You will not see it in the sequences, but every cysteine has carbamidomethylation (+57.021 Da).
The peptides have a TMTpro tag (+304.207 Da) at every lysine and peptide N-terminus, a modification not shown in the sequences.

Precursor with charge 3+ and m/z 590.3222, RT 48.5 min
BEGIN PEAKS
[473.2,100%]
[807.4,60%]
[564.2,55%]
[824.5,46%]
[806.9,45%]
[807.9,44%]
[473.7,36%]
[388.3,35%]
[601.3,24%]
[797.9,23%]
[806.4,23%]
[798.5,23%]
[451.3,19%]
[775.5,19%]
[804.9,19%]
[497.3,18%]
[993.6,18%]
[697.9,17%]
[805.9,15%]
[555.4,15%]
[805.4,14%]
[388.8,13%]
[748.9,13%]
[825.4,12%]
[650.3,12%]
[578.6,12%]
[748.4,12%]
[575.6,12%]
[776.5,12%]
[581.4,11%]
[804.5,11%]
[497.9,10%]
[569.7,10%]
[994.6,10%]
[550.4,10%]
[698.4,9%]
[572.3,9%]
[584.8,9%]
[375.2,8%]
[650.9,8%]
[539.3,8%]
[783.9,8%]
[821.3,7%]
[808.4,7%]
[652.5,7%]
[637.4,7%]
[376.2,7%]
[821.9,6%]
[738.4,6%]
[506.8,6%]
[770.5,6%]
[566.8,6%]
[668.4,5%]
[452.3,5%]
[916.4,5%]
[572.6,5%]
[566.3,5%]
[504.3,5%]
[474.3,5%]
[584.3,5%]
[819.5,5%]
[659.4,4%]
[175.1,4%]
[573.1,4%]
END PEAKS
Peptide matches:
#1 AYIGDSTRPETVR, almost certain
Molecular formula: C70[13C]7H126N20[15N]2O25 | Calculated mass: 1767.9440 Da | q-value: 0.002 | Neutral mass: 1767.945 Da | Peptide ends: one end was not made by the enzyme
Ion assignments:
175.1: y1
375.2: y3
473.2: y8++
497.9: b7-H2O++
504.3: y4
506.8: b7++
539.3: b2
550.4: y10-H2O++
601.3: y5
652.5: b3
748.4: b11++
797.9: b12++
806.4: b5-H2O
824.5: b5
825.4: b5 isotope

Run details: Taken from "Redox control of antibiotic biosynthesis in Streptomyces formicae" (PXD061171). The biological source of the sample is Streptomyces formicae. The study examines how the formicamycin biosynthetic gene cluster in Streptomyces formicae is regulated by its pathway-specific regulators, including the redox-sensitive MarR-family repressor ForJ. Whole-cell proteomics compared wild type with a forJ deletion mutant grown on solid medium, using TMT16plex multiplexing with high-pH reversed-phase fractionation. Sample details: material: whole-cell biomass; medium: SFM agar; time: 5 days growth. Proteins were digested with trypsin. MS/MS on Orbitrap Eclipse, fragmentation by CID. Low-resolution MS/MS; allow 0.5 m/z on fragment masses.